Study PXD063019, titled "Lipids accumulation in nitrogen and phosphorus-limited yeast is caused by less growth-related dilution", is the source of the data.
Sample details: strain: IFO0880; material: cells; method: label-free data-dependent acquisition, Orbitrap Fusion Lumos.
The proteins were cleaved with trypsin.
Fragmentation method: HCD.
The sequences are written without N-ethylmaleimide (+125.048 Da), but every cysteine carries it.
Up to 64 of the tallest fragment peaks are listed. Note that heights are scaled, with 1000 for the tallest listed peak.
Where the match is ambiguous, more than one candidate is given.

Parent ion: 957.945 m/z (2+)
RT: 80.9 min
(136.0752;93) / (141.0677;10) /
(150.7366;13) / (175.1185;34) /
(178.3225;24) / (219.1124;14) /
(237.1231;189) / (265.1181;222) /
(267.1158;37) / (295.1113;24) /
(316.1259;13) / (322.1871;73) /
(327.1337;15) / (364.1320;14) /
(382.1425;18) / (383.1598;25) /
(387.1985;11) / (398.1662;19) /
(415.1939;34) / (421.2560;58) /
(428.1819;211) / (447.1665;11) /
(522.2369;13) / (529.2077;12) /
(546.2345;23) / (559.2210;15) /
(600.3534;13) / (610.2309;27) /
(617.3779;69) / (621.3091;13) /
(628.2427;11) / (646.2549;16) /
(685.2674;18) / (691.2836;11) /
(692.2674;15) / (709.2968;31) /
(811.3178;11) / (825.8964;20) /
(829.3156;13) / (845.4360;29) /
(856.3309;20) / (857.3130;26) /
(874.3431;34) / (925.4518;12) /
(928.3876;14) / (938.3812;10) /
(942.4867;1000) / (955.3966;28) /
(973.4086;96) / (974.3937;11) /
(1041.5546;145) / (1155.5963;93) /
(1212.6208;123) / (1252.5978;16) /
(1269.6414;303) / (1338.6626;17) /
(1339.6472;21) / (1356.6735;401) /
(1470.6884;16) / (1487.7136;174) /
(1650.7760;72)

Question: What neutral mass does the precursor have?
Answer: (m/z − 1.00728) × 2 = 1913.875 Da.

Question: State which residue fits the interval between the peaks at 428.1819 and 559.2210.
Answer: The peaks are 131.0391 apart, matching methionine (M) with residue mass 131.0405.

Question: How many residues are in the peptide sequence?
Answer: It has 16 residues.

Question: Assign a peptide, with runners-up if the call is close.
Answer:
1. TYYMSGGNVPCPVVFR, 99%

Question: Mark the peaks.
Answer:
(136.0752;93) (immonium Y) / (141.0677;10) (unassigned) /
(150.7366;13) (unassigned) / (175.1185;34) (y1) /
(178.3225;24) (unassigned) / (219.1124;14) (unassigned) /
(237.1231;189) (a2) / (265.1181;222) (b2) /
(267.1158;37) (int YM-28) / (295.1113;24) (int YM) /
(316.1259;13) (int SGGN) / (322.1871;73) (y2) /
(327.1337;15) (int YY) / (364.1320;14) (int YMS-18) /
(382.1425;18) (int YMS) / (383.1598;25) (unassigned) /
(387.1985;11) (unassigned) / (398.1662;19) (unassigned) /
(415.1939;34) (unassigned) / (421.2560;58) (y3) /
(428.1819;211) (b3) / (447.1665;11) (unassigned) /
(522.2369;13) (int VPCP) / (529.2077;12) (unassigned) /
(546.2345;23) (unassigned) / (559.2210;15) (b4) /
(600.3534;13) (y5-17) / (610.2309;27) (unassigned) /
(617.3779;69) (y5) / (621.3091;13) (int PCPVV) /
(628.2427;11) (b5-18) / (646.2549;16) (b5) /
(685.2674;18) (b6-18) / (691.2836;11) (unassigned) /
(692.2674;15) (unassigned) / (709.2968;31) (unassigned) /
(811.3178;11) (unassigned) / (825.8964;20) (y14^2) /
(829.3156;13) (unassigned) / (845.4360;29) (y6) /
(856.3309;20) (b8-18) / (857.3130;26) (b8-17) /
(874.3431;34) (b8) / (925.4518;12) (y7-17) /
(928.3876;14) (unassigned) / (938.3812;10) (unassigned) /
(942.4867;1000) (y7) / (955.3966;28) (b9-18) /
(973.4086;96) (b9) / (974.3937;11) (unassigned) /
(1041.5546;145) (y8) / (1155.5963;93) (y9) /
(1212.6208;123) (y10) / (1252.5978;16) (unassigned) /
(1269.6414;303) (y11) / (1338.6626;17) (y12-18) /
(1339.6472;21) (y12-17) / (1356.6735;401) (y12) /
(1470.6884;16) (y13-17) / (1487.7136;174) (y13) /
(1650.7760;72) (y14)